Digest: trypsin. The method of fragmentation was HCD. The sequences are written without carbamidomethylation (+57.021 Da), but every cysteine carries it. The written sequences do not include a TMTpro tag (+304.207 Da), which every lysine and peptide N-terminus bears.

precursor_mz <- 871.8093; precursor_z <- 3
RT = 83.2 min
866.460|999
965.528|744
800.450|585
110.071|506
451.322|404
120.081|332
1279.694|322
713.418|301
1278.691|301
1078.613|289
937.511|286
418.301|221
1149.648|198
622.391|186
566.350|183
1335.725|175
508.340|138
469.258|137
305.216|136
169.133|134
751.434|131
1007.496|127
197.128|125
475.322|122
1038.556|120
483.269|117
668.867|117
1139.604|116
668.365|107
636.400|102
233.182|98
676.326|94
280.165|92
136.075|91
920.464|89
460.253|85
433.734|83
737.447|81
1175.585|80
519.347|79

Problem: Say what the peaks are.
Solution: 866.460 [b5], 965.528 [b6], 800.450 [y4], 110.071 [H immonium], 451.322 [y1], 120.081 [F immonium], 1279.694 [b9 isotope], 713.418 [y3], 1278.691 [b9], 1078.613 [b7], 937.511 [y5], 418.301 [b1], 1149.648 [b8], 622.391 [b3], 566.350 [y2], 1335.725 [y9], 469.258 [y5++], 305.216 [cleaved tag], 169.133 [internal-PV-CO], 751.434 [b4], 197.128 [internal-PV], 475.322 [b2], 1038.556 [y6], 668.867 [y9++ isotope], 1139.604 [y7], 668.365 [y9++], 460.253 [y5-H2O++]

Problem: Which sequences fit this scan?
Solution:
  LGFEDVIAEPVTTHSFDK, 99%

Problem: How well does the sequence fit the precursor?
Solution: Calc. m/z 871.8067, error +3.0 ppm.